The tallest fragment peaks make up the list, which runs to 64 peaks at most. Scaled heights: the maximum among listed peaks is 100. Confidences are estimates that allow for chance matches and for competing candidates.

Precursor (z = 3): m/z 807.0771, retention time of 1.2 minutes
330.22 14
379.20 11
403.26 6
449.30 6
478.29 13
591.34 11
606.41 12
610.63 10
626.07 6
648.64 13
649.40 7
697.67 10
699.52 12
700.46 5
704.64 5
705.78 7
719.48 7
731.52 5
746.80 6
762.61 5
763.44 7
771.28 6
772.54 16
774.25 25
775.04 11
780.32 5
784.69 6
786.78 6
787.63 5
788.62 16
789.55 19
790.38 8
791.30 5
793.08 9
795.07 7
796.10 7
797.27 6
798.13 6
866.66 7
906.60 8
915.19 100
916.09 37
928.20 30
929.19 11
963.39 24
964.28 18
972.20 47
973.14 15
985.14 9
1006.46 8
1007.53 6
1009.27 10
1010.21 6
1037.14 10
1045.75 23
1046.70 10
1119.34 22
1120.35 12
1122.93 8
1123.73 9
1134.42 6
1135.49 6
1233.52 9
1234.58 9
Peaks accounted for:
330.22: b3
403.26: y3
449.30: a4
591.34: b5
610.63: y16+++
648.64: y17+++
697.67: y18+++
774.25: y13++
866.66: y15++
915.19: y16++
972.20: y17++
1009.27: b18++
1045.75: y18++
1119.34: y19++
1122.93: b20++
Putative IDs:
- [Delta:H(2)C(2)]-VGFFNPIASEKEEGTRLDLDR (very weak, 35%)
- anything else (moderate, 65%)
Precursor neutral mass: 2418.209 Da

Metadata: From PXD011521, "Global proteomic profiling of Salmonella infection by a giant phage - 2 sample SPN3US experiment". Cells pelleted and boiled in SDS buffer; SDS-PAGE with six gel slices per lane; TCEP reduction, iodoacetamide alkylation, trypsin digestion; label-free HPLC-ESI-MS/MS on an LTQ Orbitrap Velos Pro. Protein digestion was performed with trypsin. Spectra from LTQ Orbitrap Velos. Expect fragment mass errors of up to 0.5 m/z.